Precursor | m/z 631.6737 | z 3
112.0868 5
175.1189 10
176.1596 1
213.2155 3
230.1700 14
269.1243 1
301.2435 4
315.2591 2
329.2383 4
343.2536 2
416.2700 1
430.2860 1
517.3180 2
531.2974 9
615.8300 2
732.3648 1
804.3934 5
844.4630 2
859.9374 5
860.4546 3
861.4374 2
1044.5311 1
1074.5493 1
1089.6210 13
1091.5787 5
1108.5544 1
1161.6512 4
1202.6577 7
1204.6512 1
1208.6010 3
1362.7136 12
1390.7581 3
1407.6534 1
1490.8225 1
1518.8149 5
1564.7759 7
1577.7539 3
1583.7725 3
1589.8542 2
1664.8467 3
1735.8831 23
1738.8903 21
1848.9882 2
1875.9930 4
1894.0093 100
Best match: [TMT6plex]-VSDASDK[TMT6plex]TQQAER
How sure: 99%
Elemental formula: C72[13C]8H135N21[15N]2O29 | Precursor error: -0.7 ppm | Share of listed intensity explained: 33% | Cleavages seen: 10 of 12 | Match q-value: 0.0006 | Taxon: Homo sapiens | Measured neutral mass: 1891.999 Da | Residues whose order the peaks leave open: A4-S5, T8-Q9
Explained peaks:
- intact tag, 230.17
- y7, 1089.62
- y10, 1362.71
- y1, 175.12
- b3, 531.30
- y12, 1564.78
- immonium R-NH3, 112.09
- b6, 804.39
- b10, 1518.81
- b7, 1161.65
- b1, 329.24
- a1, 301.24
- b9, 1390.76
- b11, 1589.85
- a10, 1490.82
- y8, 1204.65
- b2, 416.27
- y6, 732.36

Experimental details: This sample is of Homo sapiens origin. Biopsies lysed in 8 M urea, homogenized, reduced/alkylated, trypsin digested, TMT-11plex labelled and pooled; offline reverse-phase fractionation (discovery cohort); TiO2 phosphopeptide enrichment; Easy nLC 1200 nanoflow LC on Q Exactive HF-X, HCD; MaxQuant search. Sample conditions: material: esophageal biopsy; multiplexed: Barrett's esophagus, paired adjacent normal and non-Barrett's control biopsies. The digest was prepared with trypsin. Instrument used: Q Exactive HF-X. Multiply charged fragments may be listed at their singly charged m/z, since the data were charge-deconvoluted.